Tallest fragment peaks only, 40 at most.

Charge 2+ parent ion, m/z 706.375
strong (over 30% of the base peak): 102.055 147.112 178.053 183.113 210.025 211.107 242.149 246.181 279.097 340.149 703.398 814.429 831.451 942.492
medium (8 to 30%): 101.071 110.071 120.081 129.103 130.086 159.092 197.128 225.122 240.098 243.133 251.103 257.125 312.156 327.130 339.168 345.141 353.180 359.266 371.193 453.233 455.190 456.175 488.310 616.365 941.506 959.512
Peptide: EVQ(-17.03)LQQSGAELVK, 75%
Precursor neutral mass: 1410.735 Da
What each peak is: Imm-Q = 101.071 | a1+ = 102.055 | y1-H2O+ = 129.103 | y1-NH3+ = 130.086 | y1+ = 147.112 | int. Q(-17.03)L-CO = 197.128 | b2-H2O+ = 211.107 | int. Q(-17.03)L = 225.122 | int. LQ = 242.149 | int. EL = 243.133 | y2+ = 246.181 | int. QQ = 257.125 | a3+ = 312.156 | b3+ = 340.149 | int. SGAE = 345.141 | int. Q(-17.03)LQ = 353.180 | y3+ = 359.266 | int. GAEL = 371.193 | b4+ = 453.233 | y4+ = 488.310 | y6+ = 616.365 | y7+ = 703.398 | y8-NH3+ = 814.429 | y8+ = 831.451 | y9-H2O+ = 941.506 | y9-NH3+ = 942.492 | y9+ = 959.512

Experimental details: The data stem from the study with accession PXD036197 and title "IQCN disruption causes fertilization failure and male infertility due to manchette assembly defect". Taxonomy: Mus musculus. The sample: strain: C57BL/6J; material: testis; time: 8 weeks of age; extract: calmodulin immunoprecipitation eluate. Digestion of the proteins employed trypsin. Source instrument: Q Exactive HF. Note that fragments of known charge are reported as if singly charged.